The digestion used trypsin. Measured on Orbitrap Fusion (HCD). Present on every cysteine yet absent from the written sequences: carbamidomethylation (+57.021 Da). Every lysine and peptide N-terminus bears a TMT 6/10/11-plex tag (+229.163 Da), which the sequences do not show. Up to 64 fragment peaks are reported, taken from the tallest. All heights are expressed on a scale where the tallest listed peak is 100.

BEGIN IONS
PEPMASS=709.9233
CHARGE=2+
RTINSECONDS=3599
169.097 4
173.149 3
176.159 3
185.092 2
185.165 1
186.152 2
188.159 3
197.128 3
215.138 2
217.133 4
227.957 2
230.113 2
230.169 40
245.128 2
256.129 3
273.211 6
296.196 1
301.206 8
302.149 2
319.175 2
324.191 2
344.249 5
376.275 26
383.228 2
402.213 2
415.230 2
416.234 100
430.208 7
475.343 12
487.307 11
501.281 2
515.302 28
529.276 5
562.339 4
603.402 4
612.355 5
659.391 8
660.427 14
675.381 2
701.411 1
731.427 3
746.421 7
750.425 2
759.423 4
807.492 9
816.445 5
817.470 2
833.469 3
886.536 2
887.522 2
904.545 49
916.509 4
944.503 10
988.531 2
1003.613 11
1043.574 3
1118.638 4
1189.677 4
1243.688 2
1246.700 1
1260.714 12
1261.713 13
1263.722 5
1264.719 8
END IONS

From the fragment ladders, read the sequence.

The precursor at m/z 709.9233, charge 2+, has a neutral mass of 1417.832 Da.

y ladder as read from the C-terminus, with water plus a proton (19.018) as the base:
y1 376.275: +357.257 = K(+229.16)
y2 475.343: +99.068 = V
y3 603.402: +128.059 = Q
y4 660.427: +57.025 = G
y5 807.492: +147.065 = F
y6 904.545: +97.053 = P
y7 1003.613: +99.068 = V
y8 1118.638: +115.025 = D
Remaining mass between the last y ion and MH+: 300.20 = A with the terminal +229.16

b-ion series, N-terminus onward, starting at 1.007 (a proton):
b1 301.206: +300.199 = A with the terminal +229.16
b2 416.234: +115.028 = D
b3 515.302: +99.068 = V
b4 612.355: +97.053 = P
b5 759.423: +147.068 = F
b6 816.445: +57.022 = G
b7 944.503: +128.058 = Q
b8 1043.574: +99.071 = V
Delta (MH+ - H2O - last b): 357.25 = K(+229.16)

The spectrum is assigned to ADVPFGQVK, calculated mass 1417.833 Da.

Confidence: 99%
Matched peaks: 197.128: internal VP; 217.133: internal PF-CO; 230.169: intact tag; 245.128: internal PF; 273.211: a1+; 301.206: b1+; 302.149: internal PFG; 376.275: y1+; 416.234: b2+; 430.208: internal PFGQ; 475.343: y2+; 487.307: a3+; 515.302: b3+; 529.276: internal PFGQV; 603.402: y3+; 612.355: b4+; 660.427: y4+; 701.411: p-NH3++; 731.427: a5+; 759.423: b5+; 807.492: y5+; 816.445: b6+; 887.522: y6-NH3+; 904.545: y6+; 916.509: a7+; 944.503: b7+; 1003.613: y7+; 1043.574: b8+; 1118.638: y8+